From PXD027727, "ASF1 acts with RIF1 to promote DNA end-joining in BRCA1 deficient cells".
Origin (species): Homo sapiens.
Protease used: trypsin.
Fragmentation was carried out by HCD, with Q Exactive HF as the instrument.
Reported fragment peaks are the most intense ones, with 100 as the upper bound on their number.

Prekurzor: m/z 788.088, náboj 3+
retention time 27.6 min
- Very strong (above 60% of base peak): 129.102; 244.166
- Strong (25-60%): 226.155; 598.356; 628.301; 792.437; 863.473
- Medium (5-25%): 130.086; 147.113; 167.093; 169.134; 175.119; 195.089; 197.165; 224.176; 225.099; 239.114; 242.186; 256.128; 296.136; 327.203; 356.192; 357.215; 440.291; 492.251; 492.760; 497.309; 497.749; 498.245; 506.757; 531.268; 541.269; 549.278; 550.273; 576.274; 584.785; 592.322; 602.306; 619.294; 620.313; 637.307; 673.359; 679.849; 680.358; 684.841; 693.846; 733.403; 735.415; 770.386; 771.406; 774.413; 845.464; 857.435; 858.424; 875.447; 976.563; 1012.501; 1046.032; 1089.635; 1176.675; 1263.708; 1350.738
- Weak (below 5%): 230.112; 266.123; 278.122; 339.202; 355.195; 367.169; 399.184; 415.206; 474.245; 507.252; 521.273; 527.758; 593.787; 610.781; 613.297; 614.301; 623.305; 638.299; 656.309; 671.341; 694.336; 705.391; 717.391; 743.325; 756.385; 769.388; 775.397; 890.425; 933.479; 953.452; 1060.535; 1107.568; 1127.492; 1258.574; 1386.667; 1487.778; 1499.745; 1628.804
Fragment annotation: 147.113 y1, 244.166 y2, 440.291 y4, 497.309 y5, 598.356 y6, 735.415 y7, 792.437 y8, 863.473 y9, 976.563 y10, 1089.635 y11, 1176.675 y12, 1263.708 y13, 1350.738 y14, 242.186 b2, 357.215 b3, 673.359 b6, 875.447 b8, 1012.501 b9, 506.757 b9^2+, 550.273 b10^2+, 593.787 b11^2+, 637.307 b12^2+, 693.846 b13^2+, 933.479 b18^2+, 129.102 y1-H2O, 130.086 y1-NH3, 226.155 y2-H2O, 224.176 b2-H2O, 339.202 b3-H2O, 756.385 b7-H2O, 857.435 b8-H2O, 858.424 b8-NH3, 497.749 b9-H2O^2+, 498.245 b9-NH3^2+, 541.269 b10-H2O^2+, 584.785 b11-H2O^2+, 628.301 b12-H2O^2+, 684.841 b13-H2O^2+, 167.093 internal-GH-CO, 195.089 internal-GH, 225.099 internal-HS, 230.112 internal-TQ, 239.114 internal-TH, 256.128 internal-TGP, 266.123 internal-AGH, 296.136 internal-GHT, 355.195 internal-TGPV
Possible identities:
1. KLDSTQTTHSSSLIAGHTGPVPK (prob. 0.99)
PTMs: none; Molecular formula: C101H168N30O35; Monoisotopic mass: 2361.2288 Da; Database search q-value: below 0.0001; Taxon: Homo sapiens